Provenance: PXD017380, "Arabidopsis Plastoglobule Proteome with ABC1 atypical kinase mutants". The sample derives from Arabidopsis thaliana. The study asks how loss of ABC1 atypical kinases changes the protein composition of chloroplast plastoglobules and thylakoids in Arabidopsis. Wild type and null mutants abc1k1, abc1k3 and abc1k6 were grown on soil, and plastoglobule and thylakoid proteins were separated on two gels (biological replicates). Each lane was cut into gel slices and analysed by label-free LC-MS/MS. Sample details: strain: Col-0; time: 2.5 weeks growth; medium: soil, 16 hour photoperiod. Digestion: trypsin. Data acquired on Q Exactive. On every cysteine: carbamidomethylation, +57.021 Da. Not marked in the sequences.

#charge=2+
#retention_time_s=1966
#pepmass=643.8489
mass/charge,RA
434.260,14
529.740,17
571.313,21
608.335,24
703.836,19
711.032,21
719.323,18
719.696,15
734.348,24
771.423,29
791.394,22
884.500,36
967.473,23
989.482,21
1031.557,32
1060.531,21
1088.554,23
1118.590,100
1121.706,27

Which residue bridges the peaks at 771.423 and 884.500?
The residue mass of leucine or isoleucine (L/I) is 113.084, which matches the gap of 113.077.

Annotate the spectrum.
y5 571.313, y7 771.423, y8 884.500, y9 1031.557, y10 1118.590, y11^2 608.335

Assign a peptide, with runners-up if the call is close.
1. APSFLSIHMGVK (confidence 99%)

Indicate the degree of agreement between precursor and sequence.
A theoretical m/z of 643.8499 puts the error at -1.6 ppm.

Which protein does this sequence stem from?
Prolycopene isomerase, chloroplastic (CRTISO, Q9M9Y8), residues 388 to 399 (shared; other genes: 2).

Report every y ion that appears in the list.
y5, y7, y8, y9, y10 and y11.